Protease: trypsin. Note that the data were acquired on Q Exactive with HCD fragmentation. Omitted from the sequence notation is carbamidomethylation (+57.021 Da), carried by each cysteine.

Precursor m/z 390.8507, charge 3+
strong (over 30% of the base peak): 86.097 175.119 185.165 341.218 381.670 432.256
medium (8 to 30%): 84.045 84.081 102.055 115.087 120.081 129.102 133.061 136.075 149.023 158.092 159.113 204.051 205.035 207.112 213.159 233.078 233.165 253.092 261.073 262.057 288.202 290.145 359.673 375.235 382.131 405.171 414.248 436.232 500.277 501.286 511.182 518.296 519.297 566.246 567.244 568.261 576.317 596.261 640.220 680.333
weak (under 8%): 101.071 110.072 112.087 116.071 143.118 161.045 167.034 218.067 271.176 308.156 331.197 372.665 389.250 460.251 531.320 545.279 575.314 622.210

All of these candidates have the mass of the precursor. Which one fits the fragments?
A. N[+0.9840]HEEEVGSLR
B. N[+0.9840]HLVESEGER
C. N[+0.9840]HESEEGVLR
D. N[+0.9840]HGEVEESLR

Choose A, N[+0.9840]HEEEVGSLR. Matched b and y fragment ions: 9 for A, 2 for B, 4 for C and 4 for D.

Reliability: 0.98
Peak identities:
| m/z | ion |
|---|---|
| 84.05 | Imm-E-H2O |
| 86.10 | Imm-L/I |
| 102.06 | Imm-E |
| 110.07 | Imm-H |
| 112.09 | Imm-R-NH3 |
| 158.09 | y1-NH3 |
| 175.12 | y1 |
| 253.09 | b2 |
| 271.18 | y2-NH3 |
| 288.20 | y2 |
| 375.24 | y3 |
| 382.13 | b3 |
| 414.25 | y4-H2O |
| 432.26 | y4 |
| 511.18 | b4 |
| 531.32 | y5 |
| 622.21 | b5-H2O |
| 640.22 | b5 |